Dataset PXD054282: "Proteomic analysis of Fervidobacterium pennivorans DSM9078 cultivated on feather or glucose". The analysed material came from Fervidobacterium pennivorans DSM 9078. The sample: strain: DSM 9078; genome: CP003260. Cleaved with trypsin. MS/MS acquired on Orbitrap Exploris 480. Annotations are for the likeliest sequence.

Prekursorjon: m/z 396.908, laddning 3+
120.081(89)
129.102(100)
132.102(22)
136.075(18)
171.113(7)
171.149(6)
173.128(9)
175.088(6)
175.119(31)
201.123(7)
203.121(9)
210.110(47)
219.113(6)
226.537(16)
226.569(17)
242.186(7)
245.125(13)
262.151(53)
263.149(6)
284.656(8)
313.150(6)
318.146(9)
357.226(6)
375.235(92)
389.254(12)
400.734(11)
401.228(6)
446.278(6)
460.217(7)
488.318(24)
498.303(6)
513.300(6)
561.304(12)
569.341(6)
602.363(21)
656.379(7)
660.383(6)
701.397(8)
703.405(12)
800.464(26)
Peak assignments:
imm F: 120.08
int. LS-CO: 173.13
y1: 175.12
int. LS: 201.12
b2: 242.19
y2-NH3: 245.13
y2: 262.15
int. PTN: 313.15
y3-H2O: 357.23
y3: 375.24
b3: 389.25
y7++: 400.73
int. FPTN: 460.22
y4: 488.32
b5-H2O: 569.34
y5: 602.36
b6: 701.40
y6: 703.41
y7: 800.46
Interpretation: IKFPTNILSR - 99%
Monoisotopic mass: 1187.7026 Da
Cleavages seen: 8 of 9
Precursor neutral mass: 1187.702 Da
Order taken from the database: I1-K2